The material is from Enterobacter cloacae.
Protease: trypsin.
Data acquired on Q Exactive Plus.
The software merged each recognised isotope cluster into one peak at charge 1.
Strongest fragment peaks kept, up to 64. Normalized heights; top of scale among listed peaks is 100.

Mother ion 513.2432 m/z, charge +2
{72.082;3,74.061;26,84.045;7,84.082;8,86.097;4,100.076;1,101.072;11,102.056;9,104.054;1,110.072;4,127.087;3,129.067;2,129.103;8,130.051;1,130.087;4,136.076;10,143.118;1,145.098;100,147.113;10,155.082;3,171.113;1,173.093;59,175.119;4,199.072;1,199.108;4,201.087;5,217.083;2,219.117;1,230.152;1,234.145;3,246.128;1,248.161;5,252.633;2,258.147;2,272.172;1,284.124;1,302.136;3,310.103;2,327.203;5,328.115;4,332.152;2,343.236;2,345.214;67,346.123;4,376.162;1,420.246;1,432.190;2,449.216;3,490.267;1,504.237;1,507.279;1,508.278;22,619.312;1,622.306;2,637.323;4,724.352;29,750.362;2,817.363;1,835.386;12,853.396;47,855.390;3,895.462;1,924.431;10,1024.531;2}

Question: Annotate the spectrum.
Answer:
147.113,y1 +K
248.161,y2 +T
345.214,y3 +P
508.278,y4 +Y
637.323,y5 +E
724.352,y6 +S
853.396,y7 +E
924.431,y8 +A
173.093,b2 +TA
302.136,b3 +E
129.103,y1-H2O
130.087,y1-NH3
230.152,y2-H2O
327.203,y3-H2O
490.267,y4-H2O
246.128,y4-NH3++
619.312,y5-H2O
835.386,y7-H2O
155.082,b2-H2O
284.124,b3-H2O
74.061,a1
145.098,a2
504.237,precursor-H2O++
171.113,internal PT-CO
199.072,internal ES-H2O
199.108,internal PT
201.087,internal AE
217.083,internal ES
328.115,internal ESE-H2O
346.123,internal ESE
84.045,imm(E-H2O)
84.082,imm(K-NH3)
102.056,imm(E)
136.076,imm(Y)

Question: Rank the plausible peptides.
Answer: TAESEYPTK
Confidence in the match: high
Next best: nothing close